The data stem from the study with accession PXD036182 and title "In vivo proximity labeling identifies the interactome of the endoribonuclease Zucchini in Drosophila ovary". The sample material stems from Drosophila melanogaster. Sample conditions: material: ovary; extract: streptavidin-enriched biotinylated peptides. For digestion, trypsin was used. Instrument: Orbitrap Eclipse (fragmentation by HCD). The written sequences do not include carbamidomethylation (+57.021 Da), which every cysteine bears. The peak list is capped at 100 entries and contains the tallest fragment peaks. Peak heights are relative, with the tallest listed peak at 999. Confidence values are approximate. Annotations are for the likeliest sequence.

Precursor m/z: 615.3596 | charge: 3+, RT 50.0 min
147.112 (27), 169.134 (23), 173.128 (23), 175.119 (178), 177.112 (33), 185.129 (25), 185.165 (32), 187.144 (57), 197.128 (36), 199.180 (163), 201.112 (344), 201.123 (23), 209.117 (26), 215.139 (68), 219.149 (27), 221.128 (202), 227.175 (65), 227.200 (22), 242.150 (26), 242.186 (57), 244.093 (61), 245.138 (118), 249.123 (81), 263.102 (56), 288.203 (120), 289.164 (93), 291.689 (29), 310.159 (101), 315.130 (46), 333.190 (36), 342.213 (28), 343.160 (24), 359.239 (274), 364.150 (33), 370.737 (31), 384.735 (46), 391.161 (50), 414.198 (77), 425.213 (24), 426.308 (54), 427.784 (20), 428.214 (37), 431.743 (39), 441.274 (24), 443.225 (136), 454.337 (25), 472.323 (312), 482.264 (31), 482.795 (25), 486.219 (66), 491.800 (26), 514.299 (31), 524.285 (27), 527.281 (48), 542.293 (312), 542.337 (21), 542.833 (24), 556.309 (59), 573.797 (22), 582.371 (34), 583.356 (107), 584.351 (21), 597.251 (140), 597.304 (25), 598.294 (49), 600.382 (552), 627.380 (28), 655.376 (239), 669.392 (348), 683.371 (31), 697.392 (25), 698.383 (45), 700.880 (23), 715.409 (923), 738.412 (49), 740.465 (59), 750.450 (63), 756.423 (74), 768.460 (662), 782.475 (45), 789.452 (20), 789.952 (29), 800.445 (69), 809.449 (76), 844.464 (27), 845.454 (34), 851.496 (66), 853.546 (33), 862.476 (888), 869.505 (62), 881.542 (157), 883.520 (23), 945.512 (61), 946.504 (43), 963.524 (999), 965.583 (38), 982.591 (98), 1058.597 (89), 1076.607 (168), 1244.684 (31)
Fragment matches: 175.119 -> y1; 288.203 -> y2; 359.239 -> y3; 472.323 -> y4; 600.382 -> y5; 715.409 -> y6; 862.476 -> y7; 431.743 -> y7++; 963.524 -> y8; 482.264 -> y8++; 1076.607 -> y9; 809.449 -> y15++; 227.175 -> b2; 426.308 -> b4; 669.392 -> b7; 768.460 -> b8; 384.735 -> b8++; 881.542 -> b9; 441.274 -> b9++; 982.591 -> b10; 491.800 -> b10++; 1244.684 -> b12; 342.213 -> y3-NH3; 583.356 -> y5-NH3; 697.392 -> y6-H2O; 698.383 -> y6-NH3; 844.464 -> y7-H2O; 845.454 -> y7-NH3; 945.512 -> y8-H2O; 946.504 -> y8-NH3; 1058.597 -> y9-H2O; 700.880 -> y13-H2O++; 800.445 -> y15-H2O++; 169.134 -> b3-H2O++; 750.450 -> b8-H2O; 482.795 -> b10-H2O++; 199.180 -> a2; 740.465 -> a8; 853.546 -> a9; 185.129 -> internal LA; 187.144 -> internal LT-CO; 197.128 -> internal LT-H2O; 215.139 -> internal LT; 221.128 -> internal TF-CO; 242.150 -> internal QL; 242.186 -> internal LK; 244.093 -> internal DQ; 249.123 -> internal TF; 263.102 -> internal FD; 315.130 -> internal AGGE; 343.160 -> internal GGEV; 364.150 -> internal TFD; 391.161 -> internal FDQ; 428.214 -> internal DQLA
Candidates:
#1 ILKAGGEVLTFDQLALR | 99%
Formula: C84H142N22O24 | Calculated mass: 1843.0567 Da | Bond coverage: 12 of 16 | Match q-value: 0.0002 | Protein: Large ribosomal subunit protein eL18 (RpL18, Q9VS34) | Position in protein: 113-129 | Taxon: Drosophila melanogaster | Measured neutral mass: 1843.057 Da